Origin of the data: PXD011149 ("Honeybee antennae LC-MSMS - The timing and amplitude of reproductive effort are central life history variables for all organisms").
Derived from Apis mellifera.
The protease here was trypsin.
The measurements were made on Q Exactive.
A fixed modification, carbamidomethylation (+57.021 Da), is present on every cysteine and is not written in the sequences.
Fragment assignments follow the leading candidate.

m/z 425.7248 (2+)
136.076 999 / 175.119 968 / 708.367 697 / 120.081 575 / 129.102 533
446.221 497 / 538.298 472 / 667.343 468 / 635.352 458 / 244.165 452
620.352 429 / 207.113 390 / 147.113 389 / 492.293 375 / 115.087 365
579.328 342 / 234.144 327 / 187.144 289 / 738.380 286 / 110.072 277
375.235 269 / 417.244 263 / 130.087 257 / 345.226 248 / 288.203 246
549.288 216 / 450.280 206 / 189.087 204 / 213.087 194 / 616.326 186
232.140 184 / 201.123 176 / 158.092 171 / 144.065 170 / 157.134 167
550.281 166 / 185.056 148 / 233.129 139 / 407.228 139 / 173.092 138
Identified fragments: 175.12 y1 | 120.08 F immonium | 620.35 y6 | 492.29 y4 | 345.23 y3 | 213.09 b2-H2O | 232.14 y2 | 158.09 y1-NH3
Sequence: ETGAFLGR [98%]
Modified residues: none
Error: +0.7 ppm
Intensity explained: 23%
Cleavages seen: 5 of 7
Taxon: Apis mellifera
Measured neutral mass: 849.435 Da
Stretches of unproven order: E1-T2, G3-A4